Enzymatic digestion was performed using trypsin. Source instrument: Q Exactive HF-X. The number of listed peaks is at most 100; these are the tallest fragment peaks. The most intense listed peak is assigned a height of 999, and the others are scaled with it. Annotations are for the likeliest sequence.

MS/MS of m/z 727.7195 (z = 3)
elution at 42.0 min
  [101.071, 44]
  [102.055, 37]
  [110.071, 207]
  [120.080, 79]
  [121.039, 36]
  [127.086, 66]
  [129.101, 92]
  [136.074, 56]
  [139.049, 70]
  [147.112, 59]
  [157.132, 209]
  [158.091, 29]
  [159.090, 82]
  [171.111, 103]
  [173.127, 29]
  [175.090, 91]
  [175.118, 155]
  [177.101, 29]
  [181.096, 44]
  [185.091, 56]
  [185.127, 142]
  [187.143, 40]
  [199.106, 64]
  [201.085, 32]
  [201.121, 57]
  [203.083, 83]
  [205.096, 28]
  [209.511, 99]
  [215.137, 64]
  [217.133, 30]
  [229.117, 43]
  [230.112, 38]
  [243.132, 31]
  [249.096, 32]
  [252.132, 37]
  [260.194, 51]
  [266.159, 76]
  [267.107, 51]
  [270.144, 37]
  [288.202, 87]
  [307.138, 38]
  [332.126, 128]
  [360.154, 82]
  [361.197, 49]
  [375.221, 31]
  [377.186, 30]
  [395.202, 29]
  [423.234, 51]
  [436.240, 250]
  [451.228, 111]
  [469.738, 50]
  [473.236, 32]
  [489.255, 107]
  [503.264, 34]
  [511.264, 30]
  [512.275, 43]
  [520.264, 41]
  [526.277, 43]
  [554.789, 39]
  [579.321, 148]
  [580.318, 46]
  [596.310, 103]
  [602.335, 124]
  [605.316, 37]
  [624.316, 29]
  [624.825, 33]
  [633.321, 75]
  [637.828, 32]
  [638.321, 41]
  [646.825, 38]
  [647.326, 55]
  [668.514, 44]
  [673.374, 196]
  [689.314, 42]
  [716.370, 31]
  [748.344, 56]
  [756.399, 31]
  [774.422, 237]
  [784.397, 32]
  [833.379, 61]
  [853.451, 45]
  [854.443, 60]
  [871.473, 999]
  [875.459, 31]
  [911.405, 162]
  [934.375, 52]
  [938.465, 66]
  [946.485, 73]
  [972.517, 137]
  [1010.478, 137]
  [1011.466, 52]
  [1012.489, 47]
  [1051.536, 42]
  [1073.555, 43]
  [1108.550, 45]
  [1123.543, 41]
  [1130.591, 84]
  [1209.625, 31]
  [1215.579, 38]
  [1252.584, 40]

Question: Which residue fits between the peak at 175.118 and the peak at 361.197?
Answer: Subtraction gives 186.079, which matches the residue mass of tryptophan (W) (186.079).

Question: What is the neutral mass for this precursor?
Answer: Using (m/z − 1.00728) × 3, the mass is 2180.137 Da.

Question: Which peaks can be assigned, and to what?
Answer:
871.473: y(7)
436.240: y(7)^2
774.422: y(6)
157.132: a(2)
110.071: immonium H
673.374: y(5)
175.118: y(1)
579.321: b(5)
185.127: b(2)
972.517: y(8)
602.335: y(4)
451.228: b(4)
489.255: y(3)
171.111: LG internal
596.310: b(11)-18^2
1130.591: y(10)
159.090: immonium W
360.154: PFD internal
120.080: immonium F
266.159: HK internal
938.465: b(8)
215.137: LE-28 internal
199.106: TP internal
854.443: y(7)-17
201.121: DL-28 internal
647.326: b(12)-17^2
423.234: a(4)
267.107: EH internal
469.738: b(8)^2
361.197: y(2)
101.071: immonium Q
181.096: TP-18 internal
526.277: b(9)^2
229.117: DL internal
554.789: b(10)^2
646.825: b(12)-18^2
605.316: b(11)^2
270.144: PTA internal
102.055: immonium E
252.132: PTA-18 internal
473.236: PFDL internal
249.096: EH-18 internal
243.132: LE internal
1209.625: b(11)
158.091: y(1)-17
395.202: EHK internal

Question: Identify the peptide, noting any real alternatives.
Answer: ALEHKPFDLGTTPTAIQWR
Conf.: 99%

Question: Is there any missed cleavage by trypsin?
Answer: Count: 0.

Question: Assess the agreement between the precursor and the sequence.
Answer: Theoretical m/z = 727.7199, thus error = -0.5 ppm.

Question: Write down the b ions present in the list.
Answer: b2, b4, b5, b8, b9, b10 and b11.